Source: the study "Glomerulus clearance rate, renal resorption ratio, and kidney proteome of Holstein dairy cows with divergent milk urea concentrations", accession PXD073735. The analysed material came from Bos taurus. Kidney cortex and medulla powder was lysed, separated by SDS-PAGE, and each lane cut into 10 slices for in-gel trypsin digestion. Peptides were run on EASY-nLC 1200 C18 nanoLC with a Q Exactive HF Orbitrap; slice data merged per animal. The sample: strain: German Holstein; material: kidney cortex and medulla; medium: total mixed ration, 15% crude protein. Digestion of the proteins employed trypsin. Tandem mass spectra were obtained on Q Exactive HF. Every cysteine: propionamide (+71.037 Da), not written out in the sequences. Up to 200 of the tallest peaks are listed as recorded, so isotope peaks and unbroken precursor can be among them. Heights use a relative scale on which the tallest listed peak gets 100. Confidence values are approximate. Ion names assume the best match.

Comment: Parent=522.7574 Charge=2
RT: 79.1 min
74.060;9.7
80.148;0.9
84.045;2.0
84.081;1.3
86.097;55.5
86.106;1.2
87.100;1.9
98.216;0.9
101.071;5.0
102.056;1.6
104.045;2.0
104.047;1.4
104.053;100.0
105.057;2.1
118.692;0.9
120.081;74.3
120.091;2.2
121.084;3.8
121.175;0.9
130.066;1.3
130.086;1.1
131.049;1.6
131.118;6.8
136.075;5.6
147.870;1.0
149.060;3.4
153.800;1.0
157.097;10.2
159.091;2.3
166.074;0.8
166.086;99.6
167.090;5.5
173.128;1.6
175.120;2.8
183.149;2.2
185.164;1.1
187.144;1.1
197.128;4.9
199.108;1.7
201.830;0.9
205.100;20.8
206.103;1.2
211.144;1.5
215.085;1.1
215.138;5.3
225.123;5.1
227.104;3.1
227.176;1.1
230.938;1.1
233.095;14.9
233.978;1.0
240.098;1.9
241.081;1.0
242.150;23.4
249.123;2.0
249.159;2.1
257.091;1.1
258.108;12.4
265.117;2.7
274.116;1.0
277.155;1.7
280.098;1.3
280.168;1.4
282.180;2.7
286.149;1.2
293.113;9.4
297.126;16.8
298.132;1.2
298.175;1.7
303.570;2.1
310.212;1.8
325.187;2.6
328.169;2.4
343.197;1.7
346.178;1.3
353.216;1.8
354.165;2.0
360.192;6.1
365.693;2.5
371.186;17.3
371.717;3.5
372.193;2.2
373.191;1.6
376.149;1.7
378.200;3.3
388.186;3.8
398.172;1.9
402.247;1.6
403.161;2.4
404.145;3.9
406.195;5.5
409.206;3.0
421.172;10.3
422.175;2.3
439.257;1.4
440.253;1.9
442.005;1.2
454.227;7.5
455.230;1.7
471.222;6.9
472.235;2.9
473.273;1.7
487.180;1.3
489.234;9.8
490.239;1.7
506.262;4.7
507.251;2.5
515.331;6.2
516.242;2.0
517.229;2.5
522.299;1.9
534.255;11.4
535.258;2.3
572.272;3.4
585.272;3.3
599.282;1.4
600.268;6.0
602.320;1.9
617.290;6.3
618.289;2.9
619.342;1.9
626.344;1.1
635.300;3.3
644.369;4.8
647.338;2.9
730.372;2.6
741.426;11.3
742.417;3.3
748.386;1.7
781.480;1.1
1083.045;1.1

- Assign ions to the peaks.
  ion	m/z
T immonium	74.060
E-H2O immonium	84.045
L/I immonium	86.097
L/I immonium isotope	87.100
Q immonium	101.071
E immonium	102.056
M immonium	104.053
M immonium isotope	105.057
F immonium	120.081
F immonium isotope	121.084
Y immonium	136.075
y1	166.086
y1 isotope	167.090
IT-CO internal	187.144
IT-H2O internal	197.128
TM-CO internal	205.100
TM-CO internal isotope	206.103
TM-H2O internal	215.085
IT internal	215.138
b2-NH3	225.123
TM internal	233.095
QE-H2O internal	240.098
b2	242.150
YI-CO internal	249.159
QE internal	258.108
EY-CO internal	265.117
YI internal	277.155
EY internal	293.113
y2	297.126
y2 isotope	298.132
ITM-H2O internal	328.169
a3	343.197
ITM internal	346.178
b3-NH3	354.165
YIT-H2O internal	360.192
YIT internal	378.200
EYI-H2O internal	388.186
y3	398.172
QEY-H2O internal	403.161
EYI internal	406.195
QEY internal	421.172
QEY internal isotope	422.175
a4	506.262
b4-H2O	516.242
b4-NH3	517.229
b4	534.255
b4 isotope	535.258
a5	619.342
b5	647.338
b6-H2O	730.372
b6	748.386

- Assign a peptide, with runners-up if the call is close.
  LQEYITMF (99%)

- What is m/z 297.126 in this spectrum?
  m/z 297.126: y2, the last 2 residues (MF), charge 1+.

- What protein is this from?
  Flavin-containing monooxygenase 3 (FMO3, Q8HYJ9), residues 87 to 94.

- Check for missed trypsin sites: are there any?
  No site was missed.

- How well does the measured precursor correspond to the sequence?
  Calc. m/z 522.7572, error +0.5 ppm.